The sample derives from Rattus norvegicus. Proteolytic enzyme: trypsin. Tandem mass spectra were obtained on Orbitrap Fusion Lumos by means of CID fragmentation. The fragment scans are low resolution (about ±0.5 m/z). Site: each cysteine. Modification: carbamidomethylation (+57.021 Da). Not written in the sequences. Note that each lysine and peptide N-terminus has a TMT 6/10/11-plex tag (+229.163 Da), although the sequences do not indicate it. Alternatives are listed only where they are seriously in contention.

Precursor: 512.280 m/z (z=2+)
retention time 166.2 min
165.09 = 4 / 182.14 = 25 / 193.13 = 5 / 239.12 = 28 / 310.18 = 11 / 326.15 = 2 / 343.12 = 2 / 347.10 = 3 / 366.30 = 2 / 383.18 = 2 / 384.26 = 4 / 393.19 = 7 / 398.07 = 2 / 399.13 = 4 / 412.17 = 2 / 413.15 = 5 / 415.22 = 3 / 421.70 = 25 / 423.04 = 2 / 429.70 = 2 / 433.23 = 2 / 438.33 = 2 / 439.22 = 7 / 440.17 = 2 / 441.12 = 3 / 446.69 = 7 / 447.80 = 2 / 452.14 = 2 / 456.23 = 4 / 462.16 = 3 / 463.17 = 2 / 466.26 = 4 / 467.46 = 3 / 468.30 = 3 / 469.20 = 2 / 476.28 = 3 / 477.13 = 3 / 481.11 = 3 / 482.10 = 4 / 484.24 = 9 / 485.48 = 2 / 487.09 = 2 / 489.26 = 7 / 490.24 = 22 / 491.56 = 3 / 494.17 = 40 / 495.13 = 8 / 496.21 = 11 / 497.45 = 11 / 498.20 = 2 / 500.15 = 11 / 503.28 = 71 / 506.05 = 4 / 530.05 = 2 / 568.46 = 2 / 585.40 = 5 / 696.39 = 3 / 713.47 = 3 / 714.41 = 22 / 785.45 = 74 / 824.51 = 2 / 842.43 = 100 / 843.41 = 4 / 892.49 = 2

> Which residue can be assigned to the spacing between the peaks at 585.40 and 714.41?
Taking the difference yields 129.01, in agreement with glutamate (E), residue mass 129.04.

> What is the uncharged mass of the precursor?
Mass (neutral) 1022.545 Da, computed as (m/z − 1.00728) × 2.

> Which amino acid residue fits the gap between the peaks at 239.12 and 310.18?
The residue matching the gap of 71.06 is alanine (A), residue mass 71.04.

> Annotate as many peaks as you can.
182.14 (y1) | 239.12 (y2) | 310.18 (y3) | 439.22 (y4) | 585.40 (b3) | 714.41 (b4) | 785.45 (b5) | 842.43 (b6) | 438.33 (b2-H2O) | 696.39 (b4-H2O) | 824.51 (b6-H2O) | 503.28 (precursor-H2O^2) | 440.17 (y4 isotope) | 843.41 (b6 isotope)

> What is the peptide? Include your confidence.
ILEEAGY, secure